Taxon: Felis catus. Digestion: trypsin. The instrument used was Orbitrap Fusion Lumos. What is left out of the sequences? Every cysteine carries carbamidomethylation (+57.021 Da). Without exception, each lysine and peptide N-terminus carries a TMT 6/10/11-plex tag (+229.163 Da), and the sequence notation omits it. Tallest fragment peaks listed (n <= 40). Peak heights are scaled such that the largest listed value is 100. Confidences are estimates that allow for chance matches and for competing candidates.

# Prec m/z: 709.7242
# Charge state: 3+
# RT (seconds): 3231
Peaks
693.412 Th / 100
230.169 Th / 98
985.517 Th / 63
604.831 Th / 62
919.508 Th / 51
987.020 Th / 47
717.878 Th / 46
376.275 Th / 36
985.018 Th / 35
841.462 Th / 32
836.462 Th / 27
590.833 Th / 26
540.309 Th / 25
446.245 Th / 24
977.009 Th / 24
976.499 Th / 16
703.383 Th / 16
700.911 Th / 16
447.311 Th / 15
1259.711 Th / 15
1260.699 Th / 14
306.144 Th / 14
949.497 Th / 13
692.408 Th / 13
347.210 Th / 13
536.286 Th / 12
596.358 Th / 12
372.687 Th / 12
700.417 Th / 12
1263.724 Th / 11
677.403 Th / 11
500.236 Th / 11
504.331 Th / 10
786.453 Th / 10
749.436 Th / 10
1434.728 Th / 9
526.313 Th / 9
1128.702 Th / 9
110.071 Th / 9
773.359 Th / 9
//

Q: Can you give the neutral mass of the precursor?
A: It comes to 2126.151 Da, via (m/z − 1.00728) × 3.

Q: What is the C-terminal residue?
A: Lysine, written K.

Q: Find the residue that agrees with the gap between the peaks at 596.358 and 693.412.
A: The gap equals 97.054 and corresponds to proline (P), which has a residue mass of 97.053.

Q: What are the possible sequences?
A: TDFKEEPEPGYK (almost certain)

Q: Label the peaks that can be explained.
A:
m/z 230.169: whole tag
m/z 347.210: y4^2
m/z 376.275: y1
m/z 446.245: b2
m/z 540.309: b5^2
m/z 596.358: y3
m/z 604.831: b6^2
m/z 693.412: y4
m/z 717.878: b8^2
m/z 841.462: y10^2
m/z 919.508: y6